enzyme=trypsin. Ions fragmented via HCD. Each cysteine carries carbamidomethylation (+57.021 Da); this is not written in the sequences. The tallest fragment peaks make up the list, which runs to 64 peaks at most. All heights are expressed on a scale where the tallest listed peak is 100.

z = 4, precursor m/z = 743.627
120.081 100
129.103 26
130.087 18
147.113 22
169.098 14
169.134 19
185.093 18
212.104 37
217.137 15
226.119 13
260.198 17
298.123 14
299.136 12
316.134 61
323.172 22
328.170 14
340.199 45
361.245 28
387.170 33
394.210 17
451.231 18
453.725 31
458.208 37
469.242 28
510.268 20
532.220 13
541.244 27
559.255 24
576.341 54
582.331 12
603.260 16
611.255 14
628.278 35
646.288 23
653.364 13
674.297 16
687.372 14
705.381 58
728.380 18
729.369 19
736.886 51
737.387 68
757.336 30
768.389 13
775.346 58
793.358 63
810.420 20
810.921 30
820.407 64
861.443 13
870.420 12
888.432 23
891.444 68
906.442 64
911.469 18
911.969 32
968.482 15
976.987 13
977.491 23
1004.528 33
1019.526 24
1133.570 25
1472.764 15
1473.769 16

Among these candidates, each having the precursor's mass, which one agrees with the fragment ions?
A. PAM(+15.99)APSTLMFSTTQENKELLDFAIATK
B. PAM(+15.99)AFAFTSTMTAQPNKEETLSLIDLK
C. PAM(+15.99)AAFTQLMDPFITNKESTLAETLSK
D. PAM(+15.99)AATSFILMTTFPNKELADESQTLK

Answer D: PAM(+15.99)AATSFILMTTFPNKELADESQTLK.

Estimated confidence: firm
Annotated peaks: 120.081 [Imm-F], 129.103 [y1-H2O], 130.087 [y1-NH3], 147.113 [y1], 169.098 [b2], 212.104 [int. PN], 260.198 [y2], 298.123 [b3-H2O], 316.134 [b3], 323.172 [b4-CH4SO], 340.199 [int. PNK], 361.245 [y3], 387.170 [b4], 394.210 [b5-CH4SO], 458.208 [b5], 469.242 [int. PNKE], 541.244 [b6-H2O], 559.255 [b6], 576.341 [y5], 628.278 [b7-H2O], 646.288 [b7], 653.364 [int. PNKELA], 687.372 [y6-H2O], 705.381 [y6], 736.886 [y13++], 737.387 [y13++ isotope], 775.346 [b8-H2O], 793.358 [b8], 810.420 [y14++], 810.921 [y14++ isotope], 820.407 [y7], 888.432 [b9-H2O], 891.444 [y8], 906.442 [b9], 911.469 [y16++], 911.969 [y16++ isotope], 968.482 [y17-NH3++], 976.987 [y17++], 977.491 [y17++ isotope], 1004.528 [y9], 1019.526 [b10], 1133.570 [y10], 1472.764 [y13], 1473.769 [y13 isotope]